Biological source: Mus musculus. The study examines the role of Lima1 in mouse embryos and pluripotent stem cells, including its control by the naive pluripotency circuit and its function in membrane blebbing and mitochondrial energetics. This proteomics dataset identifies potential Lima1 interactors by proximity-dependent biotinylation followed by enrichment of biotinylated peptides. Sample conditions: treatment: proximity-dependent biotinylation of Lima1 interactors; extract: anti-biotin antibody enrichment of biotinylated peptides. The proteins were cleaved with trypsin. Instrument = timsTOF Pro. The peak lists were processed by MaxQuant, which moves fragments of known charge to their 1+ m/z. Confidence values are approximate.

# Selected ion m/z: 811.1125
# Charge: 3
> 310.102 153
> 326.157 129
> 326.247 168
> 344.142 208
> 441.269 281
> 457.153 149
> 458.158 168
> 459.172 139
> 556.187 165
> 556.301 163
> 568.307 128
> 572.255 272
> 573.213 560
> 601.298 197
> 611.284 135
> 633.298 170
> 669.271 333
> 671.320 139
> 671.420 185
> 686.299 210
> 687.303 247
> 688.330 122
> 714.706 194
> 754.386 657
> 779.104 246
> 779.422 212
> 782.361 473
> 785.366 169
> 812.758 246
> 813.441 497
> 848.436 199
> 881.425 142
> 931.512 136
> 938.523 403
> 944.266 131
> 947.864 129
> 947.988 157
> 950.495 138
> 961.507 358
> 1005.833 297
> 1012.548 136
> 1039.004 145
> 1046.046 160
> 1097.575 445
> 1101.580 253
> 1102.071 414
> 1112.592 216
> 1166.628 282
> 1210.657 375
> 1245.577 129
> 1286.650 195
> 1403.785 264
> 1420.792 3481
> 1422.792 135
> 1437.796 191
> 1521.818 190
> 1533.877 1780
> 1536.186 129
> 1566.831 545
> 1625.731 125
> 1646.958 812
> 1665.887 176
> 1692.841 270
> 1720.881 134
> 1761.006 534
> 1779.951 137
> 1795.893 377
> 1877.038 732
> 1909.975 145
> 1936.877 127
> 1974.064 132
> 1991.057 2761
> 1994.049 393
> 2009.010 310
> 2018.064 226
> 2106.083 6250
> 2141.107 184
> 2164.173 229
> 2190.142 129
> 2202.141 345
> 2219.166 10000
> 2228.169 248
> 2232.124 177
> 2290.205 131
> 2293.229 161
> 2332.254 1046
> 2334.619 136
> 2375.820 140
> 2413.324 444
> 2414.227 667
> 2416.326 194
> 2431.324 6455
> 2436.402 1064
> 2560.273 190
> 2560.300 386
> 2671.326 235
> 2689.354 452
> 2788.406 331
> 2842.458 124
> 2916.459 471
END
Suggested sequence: VLLDDDNLLPLLHLTIEYHGK
Reliability: 99%
Chemical formula: C112H179N27O33; Calculated mass: 2430.3159 Da; Precursor error: -0.1 ppm; Share of listed intensity explained: 65%; Backbone bonds with an ion: 12 of 20; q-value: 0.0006; Source protein: Gamma-tubulin complex component 4 (Tubgcp4, Q9D4F8)
Identified fragments: 633.298 -> y(5), 1097.575 -> y(9), 1210.657 -> y(10), 1420.792 -> y(12), 1533.877 -> y(13), 1646.958 -> y(14), 1761.006 -> y(15), 938.523 -> y(16) 2+, 1991.057 -> y(17), 2106.083 -> y(18), 2219.166 -> y(19), 2332.254 -> y(20), 1166.628 -> y(20) 2+, 326.247 -> b(3), 441.269 -> b(4), 556.301 -> b(5), 671.320 -> b(6), 785.366 -> b(7), 2202.141 -> y(19)-NH3, 1101.580 -> y(19)-NH3 2+, 881.425 -> b(8)-NH3, 2431.324 -> parent, 344.142 -> int(LDD), 459.172 -> int(LDDD)